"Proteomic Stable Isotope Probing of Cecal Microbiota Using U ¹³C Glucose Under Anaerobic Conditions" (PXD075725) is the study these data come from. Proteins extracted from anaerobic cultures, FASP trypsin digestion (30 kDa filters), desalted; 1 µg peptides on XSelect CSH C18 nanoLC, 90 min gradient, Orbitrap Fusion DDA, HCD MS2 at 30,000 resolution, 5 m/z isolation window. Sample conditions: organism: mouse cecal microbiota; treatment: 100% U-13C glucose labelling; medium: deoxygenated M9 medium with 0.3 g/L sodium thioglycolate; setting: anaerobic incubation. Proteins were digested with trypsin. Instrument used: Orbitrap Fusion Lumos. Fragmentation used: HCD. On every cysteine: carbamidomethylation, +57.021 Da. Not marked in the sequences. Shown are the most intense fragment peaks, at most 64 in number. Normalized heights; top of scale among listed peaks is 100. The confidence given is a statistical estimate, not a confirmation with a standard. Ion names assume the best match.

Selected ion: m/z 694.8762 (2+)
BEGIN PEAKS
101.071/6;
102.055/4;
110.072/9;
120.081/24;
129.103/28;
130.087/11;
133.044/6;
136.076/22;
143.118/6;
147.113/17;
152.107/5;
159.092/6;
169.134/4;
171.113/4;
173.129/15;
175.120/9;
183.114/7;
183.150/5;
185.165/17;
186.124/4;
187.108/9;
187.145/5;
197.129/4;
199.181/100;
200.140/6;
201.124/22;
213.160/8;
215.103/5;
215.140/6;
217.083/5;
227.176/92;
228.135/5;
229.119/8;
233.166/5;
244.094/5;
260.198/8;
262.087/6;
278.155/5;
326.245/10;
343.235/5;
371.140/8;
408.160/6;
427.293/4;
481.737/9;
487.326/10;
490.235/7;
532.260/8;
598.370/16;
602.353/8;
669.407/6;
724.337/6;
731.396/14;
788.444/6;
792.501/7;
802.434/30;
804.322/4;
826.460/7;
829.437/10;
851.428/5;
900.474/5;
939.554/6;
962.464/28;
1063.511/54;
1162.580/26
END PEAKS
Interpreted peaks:
mz,ion
147.113,y1 +K
260.198,y2 +L
487.326,y4 +NL
602.353,y5 +D
731.396,y6 +E
802.434,y7 +A
962.464,y8 +C
481.737,y8^2+
1063.511,y9 +T
532.260,y9^2+
1162.580,y10 +V
227.176,b2 +LL
326.245,b3 +V
427.293,b4 +T
129.103,y1-18
130.087,y1-17
199.181,a2
173.129,internal-VT-28
183.114,internal-VT-18
185.165,internal-LV-28
200.140,internal-NL-28
201.124,internal-VT
213.160,internal-LV
228.135,internal-NL
262.087,internal-TC
102.055,immonium E
133.044,immonium C(cam)
Top candidate: LLVTCAEDNLLK
How sure: secure
PTMs: only the fixed ones
Explained intensity: 68%
Cleavages seen: 9 of 11
Likely interfering peptide: IREWIAGINEACAPIVNR (3+, m/z 694.70): y1 175.120, y5 598.370, y6 669.407, b7 826.460, y7 829.437, y8 900.474